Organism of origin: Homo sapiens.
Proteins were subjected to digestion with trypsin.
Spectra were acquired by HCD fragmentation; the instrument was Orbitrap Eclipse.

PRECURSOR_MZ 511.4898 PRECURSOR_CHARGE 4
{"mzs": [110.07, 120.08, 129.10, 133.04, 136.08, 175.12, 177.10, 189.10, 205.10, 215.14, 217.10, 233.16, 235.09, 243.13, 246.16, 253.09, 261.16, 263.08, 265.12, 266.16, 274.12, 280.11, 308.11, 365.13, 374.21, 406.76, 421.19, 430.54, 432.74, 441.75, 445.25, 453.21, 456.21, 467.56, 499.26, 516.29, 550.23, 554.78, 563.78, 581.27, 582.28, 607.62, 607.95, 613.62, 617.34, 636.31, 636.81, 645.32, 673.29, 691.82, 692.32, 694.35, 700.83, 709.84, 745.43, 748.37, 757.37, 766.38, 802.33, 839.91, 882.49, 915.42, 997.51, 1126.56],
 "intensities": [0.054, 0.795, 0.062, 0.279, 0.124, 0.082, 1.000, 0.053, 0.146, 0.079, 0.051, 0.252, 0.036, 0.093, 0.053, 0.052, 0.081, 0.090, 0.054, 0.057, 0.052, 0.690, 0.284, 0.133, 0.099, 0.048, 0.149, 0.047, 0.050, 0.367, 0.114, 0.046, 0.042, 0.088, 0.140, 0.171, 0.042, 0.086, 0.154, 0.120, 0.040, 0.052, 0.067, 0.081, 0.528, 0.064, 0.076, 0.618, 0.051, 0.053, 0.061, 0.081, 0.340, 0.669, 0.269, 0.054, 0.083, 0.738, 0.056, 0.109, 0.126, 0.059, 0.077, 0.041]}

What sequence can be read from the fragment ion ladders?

The precursor, m/z 511.4898 with charge state 4+, has neutral mass 2041.930 Da.

y series, C-terminal end first, starting from the mass of water plus a proton (19.018):
y1 175.12: +156.10 = R
y2 246.16: +71.04 = A
y3 374.21: +128.05 = Q
y4 445.25: +71.04 = A
y5 516.29: +71.04 = A
y6 617.34: +101.05 = T
y7 745.43: +128.09 = K
y8 882.49: +137.06 = H
y9 997.51: +115.02 = D
y10 1126.56: +129.05 = E
From the final y ion to the full peptide (MH+): 916.38 = residues not identified by this step

b ions read from the N-terminal end; the starting point is a proton (1.007):
b2 205.10: +204.09 = a gap that may be F + G (this step gives no order)
b3 365.13: +160.03 = C(+57.02)

The complement of y 1126.56 lies 552.25 from b 365.13: residues not identified by this step

Result: <204.09>C[Carbamidomethyl]<552.25>EDHKTAAQAR, incomplete where a mass is shown.

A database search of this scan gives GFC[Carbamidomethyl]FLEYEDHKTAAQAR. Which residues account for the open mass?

GF accounts for the 204.09 gap (calc. 204.090).
FLEY accounts for the 552.25 gap (calc. 552.258).
Its calculated mass is 2041.932 Da, and the precursor gives 2041.930.

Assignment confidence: 99%
Peak labels: 175.12 = y1; 246.16 = y2; 374.21 = y3; 445.25 = y4; 516.29 = y5; 617.34 = y6; 745.43 = y7; 882.49 = y8; 441.75 = y8^2; 997.51 = y9; 499.26 = y9^2; 1126.56 = y10; 563.78 = y10^2; 645.32 = y11^2; 430.54 = y11^3; 709.84 = y12^2; 766.38 = y13^2; 839.91 = y14^2; 613.62 = y15^3; 205.10 = b2; 365.13 = b3; 432.74 = y8-H2O^2; 554.78 = y10-H2O^2; 636.31 = y11-H2O^2; 636.81 = y11-NH3^2; 700.83 = y12-H2O^2; 757.37 = y13-H2O^2; 177.10 = a2; 215.14 = internal-LE-CO; 233.16 = internal-FL-CO; 243.13 = internal-LE; 253.09 = internal-DH; 261.16 = internal-FL; 266.16 = internal-HK; 280.11 = internal-FC[Carbamidomethyl]-CO; 308.11 = internal-FC[Carbamidomethyl]; 421.19 = internal-C[Carbamidomethyl]FL; 550.23 = internal-C[Carbamidomethyl]FLE; 110.07 = immonium H; 120.08 = immonium F; 133.04 = immonium C(cam); 136.08 = immonium Y